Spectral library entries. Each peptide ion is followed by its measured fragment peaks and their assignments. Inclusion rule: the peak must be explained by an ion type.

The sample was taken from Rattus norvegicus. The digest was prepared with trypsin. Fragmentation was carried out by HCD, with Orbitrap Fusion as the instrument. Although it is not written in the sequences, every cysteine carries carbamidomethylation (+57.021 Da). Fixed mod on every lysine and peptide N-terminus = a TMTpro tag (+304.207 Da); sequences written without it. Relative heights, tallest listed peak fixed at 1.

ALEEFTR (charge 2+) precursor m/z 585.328
<120.081, 0.39> Imm-F
<158.092, 0.22> y1-NH3
<175.119, 1.00> y1
<243.134, 0.14> internal LE
<249.123, 0.13> internal FT
<259.092, 0.09> internal EE
<259.140, 0.34> y2-NH3
<276.167, 0.14> y2
<305.214, 0.13> tag ion
<348.257, 0.10> a1
<372.176, 0.14> internal LEE
<376.252, 0.39> b1
<406.208, 0.14> y3-NH3
<423.235, 0.66> y3
<489.336, 0.29> b2
<552.277, 0.58> y4
<618.378, 0.51> b3
<719.426, 0.13> a4
<747.420, 0.69> b4
<794.404, 0.15> y6
<866.493, 0.08> a5
<894.489, 0.17> b5
Certainty: 99%

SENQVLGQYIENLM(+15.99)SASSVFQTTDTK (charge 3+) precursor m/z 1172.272
<136.076, 0.14> Imm-Y
<186.087, 0.13> internal GQ
<276.134, 0.12> internal FQ
<299.172, 0.27> internal LGQ
<305.215, 0.30> tag ion
<392.247, 0.22> b1
<451.320, 0.93> y1
<521.289, 0.18> b2
<552.368, 0.81> y2
<635.332, 0.23> b3
<667.395, 0.34> y3
<735.396, 0.14> a4
<763.391, 0.96> b4
<768.443, 0.37> y4
<834.464, 0.12> a5
<862.459, 1.00> b5
<869.489, 0.53> y5
<975.543, 0.61> b6
<980.523, 0.19> y6-NH3
<997.548, 0.18> y6
<1032.564, 0.29> b7
<1144.617, 0.35> y7
<1160.622, 0.31> b8
<1323.688, 0.21> b9
Certainty: 99%

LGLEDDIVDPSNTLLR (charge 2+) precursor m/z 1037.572
<175.119, 0.17> y1
<299.135, 0.03> internal PSN
<305.214, 0.17> tag ion
<390.304, 0.10> a1
<400.183, 0.04> internal PSNT
<401.287, 0.03> y3
<418.298, 0.25> b1
<475.320, 0.08> b2
<513.266, 0.03> internal PSNTL
<588.404, 0.06> b3
<717.446, 0.06> b4
<782.451, 0.05> y7-H2O
<783.435, 0.04> y7-NH3
<800.462, 1.00> y7
<832.474, 0.03> b5
<947.500, 0.10> b6
<1060.584, 0.05> b7
<1127.641, 0.05> y10
<1159.652, 0.03> b8
<1274.680, 0.09> b9
Certainty: 99%

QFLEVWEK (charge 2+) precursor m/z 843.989
<159.092, 0.05> Imm-W
<305.214, 0.41> tag ion
<390.202, 0.07> internal FLE
<405.278, 0.22> a1
<433.273, 0.77> b1
<451.320, 0.69> y1
<552.347, 0.19> a2
<580.341, 0.44> b2
<580.363, 0.28> y2
<665.430, 0.12> a3
<693.426, 0.46> b3
<766.442, 0.58> y3
<794.473, 0.12> a4
<822.468, 1.00> b4
<865.511, 0.25> y4
<893.542, 0.08> a5
<921.537, 0.56> b5
<994.554, 0.15> y5
<1079.621, 0.07> a6
<1107.623, 0.17> b6
<1236.658, 0.13> b7
<1254.704, 0.09> y7
Certainty: 99%

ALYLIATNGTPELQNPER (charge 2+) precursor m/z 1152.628
<175.119, 0.21> y1
<227.102, 0.12> internal PE
<305.214, 0.23> tag ion
<340.187, 0.05> internal PEL
<348.256, 0.22> a1
<376.251, 1.00> b1
<384.188, 0.15> y3-NH3
<401.214, 0.20> y3
<461.341, 0.13> a2
<468.245, 0.06> internal PELQ
<489.335, 0.84> b2
<498.231, 0.13> y4-NH3
<515.257, 0.08> y4
<582.288, 0.06> internal PELQN
<624.404, 0.22> a3
<643.315, 0.09> y5
<652.398, 1.00> b3
<737.488, 0.09> a4
<756.399, 0.23> y6
<765.482, 0.81> b4
<850.571, 0.05> a5
<878.566, 0.38> b5
<949.604, 0.17> b6
<965.467, 0.06> y8-NH3
<982.495, 0.30> y8
<1050.650, 0.06> b7
<1140.564, 0.14> y10
<1144.121, 0.12> prec-NH3++
<1164.693, 0.05> b8
<1254.607, 0.14> y11
<1355.654, 0.21> y12
<1426.692, 0.41> y13
<1539.774, 0.26> y14
<1652.858, 0.12> y15
<1815.924, 0.10> y16
<1929.011, 0.05> y17
Certainty: 99%